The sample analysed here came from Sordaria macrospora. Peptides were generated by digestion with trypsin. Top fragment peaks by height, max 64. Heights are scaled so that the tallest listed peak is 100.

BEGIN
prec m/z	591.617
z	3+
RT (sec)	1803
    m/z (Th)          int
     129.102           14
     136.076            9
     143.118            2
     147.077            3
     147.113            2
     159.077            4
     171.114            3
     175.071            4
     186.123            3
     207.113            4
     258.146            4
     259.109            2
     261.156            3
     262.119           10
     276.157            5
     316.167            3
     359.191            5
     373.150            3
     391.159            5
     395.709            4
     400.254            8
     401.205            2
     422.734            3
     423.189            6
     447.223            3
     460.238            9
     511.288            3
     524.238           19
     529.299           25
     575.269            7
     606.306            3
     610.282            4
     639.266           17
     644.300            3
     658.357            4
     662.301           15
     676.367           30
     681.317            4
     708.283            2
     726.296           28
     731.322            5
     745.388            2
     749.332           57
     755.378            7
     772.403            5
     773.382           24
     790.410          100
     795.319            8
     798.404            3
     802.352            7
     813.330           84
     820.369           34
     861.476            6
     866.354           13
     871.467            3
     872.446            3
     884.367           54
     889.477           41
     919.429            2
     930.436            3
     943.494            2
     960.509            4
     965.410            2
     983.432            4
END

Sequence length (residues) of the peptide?
Peptide length = 16 residues.

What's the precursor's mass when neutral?
In daltons, 1771.829, from (m/z − 1.00728) × 3.

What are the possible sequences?
KTGIEFNVASSDTM(ox)EK
Probability correct: 99%

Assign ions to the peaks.
* 147.113 = y1+
* 276.157 = y2+
* 423.189 = y3+
* 524.238 = y4+
* 639.266 = y5+
* 726.296 = y6+
* 813.330 = y7+
* 884.367 = y8+
* 983.432 = y9+
* 400.254 = b4+
* 529.299 = b5+
* 676.367 = b6+
* 790.410 = b7+
* 395.709 = b7++
* 889.477 = b8+
* 960.509 = b9+
* 129.102 = y1-H2O+
* 258.146 = y2-H2O+
* 359.191 = y3-CH4SO+
* 460.238 = y4-CH4SO+
* 575.269 = y5-CH4SO+
* 662.301 = y6-CH4SO+
* 708.283 = y6-H2O+
* 749.332 = y7-CH4SO+
* 795.319 = y7-H2O+
* 820.369 = y8-CH4SO+
* 866.354 = y8-H2O+
* 511.288 = b5-H2O+
* 658.357 = b6-H2O+
* 772.403 = b7-H2O+
* 773.382 = b7-NH3+
* 871.467 = b8-H2O+
* 872.446 = b8-NH3+
* 943.494 = b9-NH3+
* 143.118 = internal GI-CO
* 147.077 = internal SS-CO
* 159.077 = internal TG
* 171.114 = internal GI
* 175.071 = internal SS
* 262.119 = internal FN
* 373.150 = internal EFN-H2O
* 391.159 = internal EFN
* 401.205 = internal TGIE
Probable second peptide in the scan: AGYTHIDTAYAYGNEK (3+, m/z 591.94): y4+ 447.223, y5+ 610.282, y6+ 681.317, b9+ 930.436